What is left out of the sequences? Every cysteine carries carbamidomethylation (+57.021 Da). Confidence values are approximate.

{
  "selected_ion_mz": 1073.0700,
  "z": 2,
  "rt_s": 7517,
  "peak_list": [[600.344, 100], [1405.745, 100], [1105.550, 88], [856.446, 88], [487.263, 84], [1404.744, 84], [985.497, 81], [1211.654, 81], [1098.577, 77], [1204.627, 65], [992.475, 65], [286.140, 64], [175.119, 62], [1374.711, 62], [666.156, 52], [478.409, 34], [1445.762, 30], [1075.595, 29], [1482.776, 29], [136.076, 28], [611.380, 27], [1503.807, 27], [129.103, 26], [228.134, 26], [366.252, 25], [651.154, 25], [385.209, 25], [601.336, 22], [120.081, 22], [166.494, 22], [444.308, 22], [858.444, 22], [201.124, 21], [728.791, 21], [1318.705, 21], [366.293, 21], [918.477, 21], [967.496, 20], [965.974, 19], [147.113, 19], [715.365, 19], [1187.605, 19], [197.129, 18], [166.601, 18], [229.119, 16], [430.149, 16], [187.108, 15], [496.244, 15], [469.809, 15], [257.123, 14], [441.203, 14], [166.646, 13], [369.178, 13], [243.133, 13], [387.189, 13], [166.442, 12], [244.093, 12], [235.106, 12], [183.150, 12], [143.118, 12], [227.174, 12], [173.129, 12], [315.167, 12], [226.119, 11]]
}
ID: GIDVQQVSLVINYDLPTNR selected as M+1 - 0.35 or GIDVQ[Deamidated]QVSLVINYDLPTNR - 0.35 or GIDVQQ[Deamidated]VSLVINYDLPTNR - 0.20
Peak assignments (top candidate):
136.076,imm(Y)
143.118,a2
175.119,y1
286.140,b3
315.167,internal QVS
385.209,b4
487.263,y4
496.244,b5-NH3
600.344,y5
715.365,y6
992.475,y8
1105.550,y9
1187.605,y10-NH3
1204.627,y10
1404.744,y12
1405.745,y12 13C
1503.807,y13

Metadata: This one is from Homo sapiens. Enzymatic digestion was performed using trypsin. Fragmentation method: HCD.